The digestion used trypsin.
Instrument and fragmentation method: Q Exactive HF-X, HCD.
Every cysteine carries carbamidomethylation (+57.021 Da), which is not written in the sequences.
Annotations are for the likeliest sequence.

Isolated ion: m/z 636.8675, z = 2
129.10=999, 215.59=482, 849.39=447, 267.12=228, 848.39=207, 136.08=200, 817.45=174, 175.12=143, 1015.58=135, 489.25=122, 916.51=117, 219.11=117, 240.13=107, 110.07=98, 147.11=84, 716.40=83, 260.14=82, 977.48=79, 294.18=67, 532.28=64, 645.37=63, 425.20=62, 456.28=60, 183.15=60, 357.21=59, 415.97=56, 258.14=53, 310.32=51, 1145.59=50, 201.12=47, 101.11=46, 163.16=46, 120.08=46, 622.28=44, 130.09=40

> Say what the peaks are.
y(1) +R 175.12, y(5) 532.28, y(6) +I 645.37, y(7) +A 716.40, y(8) +T 817.45, y(9) +V 916.51, y(10) +V 1015.58, b(2) +EK 258.14, b(3) +V 357.21, b(4) +V 456.28, b(2)-H2O 240.13, immonium K 101.11

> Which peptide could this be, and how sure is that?
EKVVTAIATQGR, probability 0.98

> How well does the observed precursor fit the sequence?
Compared with the calculated m/z (636.8672), the error amounts to +0.5 ppm.

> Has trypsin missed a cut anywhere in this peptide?
The peptide has 1, after K2.

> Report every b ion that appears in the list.
b2, b3 and b4.

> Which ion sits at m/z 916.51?
m/z 916.51 is labelled y(9), which refers to the last 9 residues (VTAIATQGR), charge 1+.